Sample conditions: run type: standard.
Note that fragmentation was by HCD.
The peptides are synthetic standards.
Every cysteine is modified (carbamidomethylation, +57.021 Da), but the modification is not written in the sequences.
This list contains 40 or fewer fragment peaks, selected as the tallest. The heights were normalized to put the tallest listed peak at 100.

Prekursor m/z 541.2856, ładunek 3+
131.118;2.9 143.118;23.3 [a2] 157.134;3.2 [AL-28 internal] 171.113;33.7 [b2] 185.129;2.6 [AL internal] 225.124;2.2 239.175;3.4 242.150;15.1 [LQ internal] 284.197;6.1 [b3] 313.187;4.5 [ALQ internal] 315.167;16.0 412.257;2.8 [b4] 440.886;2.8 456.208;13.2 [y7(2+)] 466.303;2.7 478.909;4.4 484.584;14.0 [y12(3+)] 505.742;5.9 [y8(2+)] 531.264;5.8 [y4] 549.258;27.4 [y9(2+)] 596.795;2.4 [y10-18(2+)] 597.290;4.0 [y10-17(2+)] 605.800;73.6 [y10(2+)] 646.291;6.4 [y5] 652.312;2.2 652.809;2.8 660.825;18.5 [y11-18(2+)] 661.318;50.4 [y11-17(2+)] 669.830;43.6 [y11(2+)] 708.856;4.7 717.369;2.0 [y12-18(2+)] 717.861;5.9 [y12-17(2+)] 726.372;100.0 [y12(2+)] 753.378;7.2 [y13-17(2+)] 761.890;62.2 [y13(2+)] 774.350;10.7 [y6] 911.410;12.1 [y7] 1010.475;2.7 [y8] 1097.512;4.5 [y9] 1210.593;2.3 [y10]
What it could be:
  VALQLSVHQDNNQR	almost certain, 99%
Modifications: none
Molecular formula: C67H112N24O23
Mass error: +1.1 ppm
Explained intensity: 93%
Measured neutral mass: 1620.835 Da